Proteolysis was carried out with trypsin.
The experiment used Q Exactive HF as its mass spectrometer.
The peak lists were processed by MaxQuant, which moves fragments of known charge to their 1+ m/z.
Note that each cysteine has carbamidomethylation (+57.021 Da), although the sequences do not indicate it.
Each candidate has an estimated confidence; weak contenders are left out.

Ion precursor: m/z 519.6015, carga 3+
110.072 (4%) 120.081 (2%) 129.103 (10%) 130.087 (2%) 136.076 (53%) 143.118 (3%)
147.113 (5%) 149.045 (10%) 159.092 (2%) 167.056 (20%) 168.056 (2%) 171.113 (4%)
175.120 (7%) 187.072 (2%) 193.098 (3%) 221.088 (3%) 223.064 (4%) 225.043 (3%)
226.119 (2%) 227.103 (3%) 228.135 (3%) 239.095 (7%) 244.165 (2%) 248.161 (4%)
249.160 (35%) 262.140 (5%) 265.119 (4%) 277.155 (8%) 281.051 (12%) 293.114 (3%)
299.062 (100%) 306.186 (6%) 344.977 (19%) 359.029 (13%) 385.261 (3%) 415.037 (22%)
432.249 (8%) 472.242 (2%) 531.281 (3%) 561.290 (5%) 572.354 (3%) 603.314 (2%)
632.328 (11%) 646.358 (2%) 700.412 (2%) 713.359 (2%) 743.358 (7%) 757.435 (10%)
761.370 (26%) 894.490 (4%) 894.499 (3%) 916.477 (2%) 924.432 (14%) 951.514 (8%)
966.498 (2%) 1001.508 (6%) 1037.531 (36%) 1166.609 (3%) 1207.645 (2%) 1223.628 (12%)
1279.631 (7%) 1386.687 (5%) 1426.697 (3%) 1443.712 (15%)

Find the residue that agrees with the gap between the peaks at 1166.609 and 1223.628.
The spacing of 57.019 matches glycine (G), whose residue mass is 57.021.

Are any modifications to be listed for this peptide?
No modifications to list.

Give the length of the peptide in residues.
It contains 15 residues.

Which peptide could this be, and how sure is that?
IGYGSQGHGQGLNLR (prob. 99%)

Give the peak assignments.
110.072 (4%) [immonium H] 120.081 (2%) [none] 129.103 (10%) [none] 130.087 (2%) [none] 136.076 (53%) [immonium Y] 143.118 (3%) [a2]
147.113 (5%) [none] 149.045 (10%) [none] 159.092 (2%) [none] 167.056 (20%) [none] 168.056 (2%) [none] 171.113 (4%) [b2]
175.120 (7%) [y1] 187.072 (2%) [none] 193.098 (3%) [none] 221.088 (3%) [none] 223.064 (4%) [none] 225.043 (3%) [none]
226.119 (2%) [none] 227.103 (3%) [none] 228.135 (3%) [none] 239.095 (7%) [none] 244.165 (2%) [none] 248.161 (4%) [none]
249.160 (35%) [none] 262.140 (5%) [none] 265.119 (4%) [none] 277.155 (8%) [none] 281.051 (12%) [none] 293.114 (3%) [none]
299.062 (100%) [none] 306.186 (6%) [a3] 344.977 (19%) [none] 359.029 (13%) [none] 385.261 (3%) [none] 415.037 (22%) [none]
432.249 (8%) [none] 472.242 (2%) [none] 531.281 (3%) [none] 561.290 (5%) [none] 572.354 (3%) [y5] 603.314 (2%) [y12-18(2+)]
632.328 (11%) [none] 646.358 (2%) [none] 700.412 (2%) [y6] 713.359 (2%) [y14-18(2+)] 743.358 (7%) [none] 757.435 (10%) [y7]
761.370 (26%) [none] 894.490 (4%) [y8] 894.499 (3%) [none] 916.477 (2%) [none] 924.432 (14%) [none] 951.514 (8%) [y9]
966.498 (2%) [none] 1001.508 (6%) [none] 1037.531 (36%) [none] 1166.609 (3%) [y11] 1207.645 (2%) [none] 1223.628 (12%) [y12]
1279.631 (7%) [none] 1386.687 (5%) [y13] 1426.697 (3%) [y14-17] 1443.712 (15%) [y14]

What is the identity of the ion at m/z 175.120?
What appears at m/z 175.120 is y1, namely the last residue (R), charge 1+.